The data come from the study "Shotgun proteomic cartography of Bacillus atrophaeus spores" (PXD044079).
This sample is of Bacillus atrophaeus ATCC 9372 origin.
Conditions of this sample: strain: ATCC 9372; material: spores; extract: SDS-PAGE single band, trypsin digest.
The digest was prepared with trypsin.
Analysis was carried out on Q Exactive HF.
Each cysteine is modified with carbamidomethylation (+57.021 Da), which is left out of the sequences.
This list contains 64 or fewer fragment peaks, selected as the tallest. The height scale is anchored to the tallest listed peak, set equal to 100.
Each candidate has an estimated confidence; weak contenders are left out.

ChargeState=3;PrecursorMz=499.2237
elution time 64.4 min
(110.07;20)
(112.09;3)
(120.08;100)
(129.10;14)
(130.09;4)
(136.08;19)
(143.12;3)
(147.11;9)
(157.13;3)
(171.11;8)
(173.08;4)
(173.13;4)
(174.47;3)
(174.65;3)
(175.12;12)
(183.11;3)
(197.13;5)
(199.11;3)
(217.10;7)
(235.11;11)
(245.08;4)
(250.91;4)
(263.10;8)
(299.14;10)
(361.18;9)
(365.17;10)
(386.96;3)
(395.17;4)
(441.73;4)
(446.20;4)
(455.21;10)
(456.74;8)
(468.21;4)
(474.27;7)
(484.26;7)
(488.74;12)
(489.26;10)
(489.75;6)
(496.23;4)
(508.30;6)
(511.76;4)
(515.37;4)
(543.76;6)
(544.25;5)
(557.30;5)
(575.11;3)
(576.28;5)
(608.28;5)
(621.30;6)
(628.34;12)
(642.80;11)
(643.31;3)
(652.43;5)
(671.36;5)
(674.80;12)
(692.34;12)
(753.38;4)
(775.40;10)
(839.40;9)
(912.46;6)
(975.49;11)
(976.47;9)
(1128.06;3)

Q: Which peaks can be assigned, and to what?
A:
y1: 175.12
y3: 361.18
y4: 474.27
y5: 621.30
y7: 839.40
y8: 976.47
y8^2: 488.74
y11^2: 674.80
b2: 263.10
y5-CH4SO: 557.30
y6-CH4SO: 628.34
y7-CH4SO: 775.40
y8-CH4SO: 912.46
y8-CH4SO^2: 456.74
y9-H2O^2: 543.76
y9-NH3^2: 544.25
y10-H2O^2: 608.28
y11-CH4SO^2: 642.80
a2: 235.11
internal IG-CO: 143.12
internal IG: 171.11
internal DE: 245.08
immonium H: 110.07
immonium R-NH3: 112.09
immonium F: 120.08

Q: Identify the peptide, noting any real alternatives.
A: FDEQHFAM[Oxidation]IGER (99%)

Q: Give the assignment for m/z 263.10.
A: That peak, m/z 263.10, is b2: the first 2 residues (FD), charge 1+.

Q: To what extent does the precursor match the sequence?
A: With a calculated m/z of 499.2260, the error comes to -4.6 ppm.

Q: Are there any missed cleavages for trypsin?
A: No site was missed.